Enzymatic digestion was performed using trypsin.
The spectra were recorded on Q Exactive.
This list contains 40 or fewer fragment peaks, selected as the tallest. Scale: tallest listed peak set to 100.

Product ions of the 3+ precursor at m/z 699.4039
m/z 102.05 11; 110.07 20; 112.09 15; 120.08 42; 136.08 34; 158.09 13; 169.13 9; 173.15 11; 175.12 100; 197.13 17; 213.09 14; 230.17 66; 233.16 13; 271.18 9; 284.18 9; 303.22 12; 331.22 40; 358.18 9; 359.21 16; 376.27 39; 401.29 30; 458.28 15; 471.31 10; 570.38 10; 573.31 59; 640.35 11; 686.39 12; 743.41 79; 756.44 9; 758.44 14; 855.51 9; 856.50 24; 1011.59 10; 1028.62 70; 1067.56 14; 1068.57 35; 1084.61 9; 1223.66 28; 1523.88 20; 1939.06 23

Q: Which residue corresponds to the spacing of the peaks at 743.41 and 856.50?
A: The gap equals 113.09 and corresponds to leucine or isoleucine (L/I), which has a residue mass of 113.08.

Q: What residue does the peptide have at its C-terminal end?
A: That is arginine (R).

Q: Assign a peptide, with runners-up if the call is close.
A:
1) [+229.1629]-EVDIGIPDATGRLEILR: 99%

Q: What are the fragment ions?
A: 102.05 [imm E] | 112.09 [imm R-NH3] | 158.09 [y1-NH3] | 175.12 [y1] | 213.09 [PD internal] | 230.17 [whole tag] | 271.18 [y2-NH3] | 331.22 [a1] | 359.21 [b1] | 401.29 [y3] | 458.28 [b2] | 573.31 [b3] | 686.39 [b4] | 743.41 [b5] | 856.50 [b6] | 1011.59 [y9-NH3] | 1028.62 [y9] | 1068.57 [b8] | 1223.66 [y11-NH3] | 1523.88 [y14]

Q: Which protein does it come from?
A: vesicle-fusing ATPase (NEMVEDRAFT_v1g190325, A7SJ61), residues 361 to 377.

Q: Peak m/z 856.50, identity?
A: That's b6 at m/z 856.50, in other words the first 6 residues (EVDIGI), charge 1+.

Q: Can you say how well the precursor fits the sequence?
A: With a calculated m/z of 699.4019, the error comes to +2.8 ppm.

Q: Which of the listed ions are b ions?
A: b1, b2, b3, b4, b5, b6 and b8.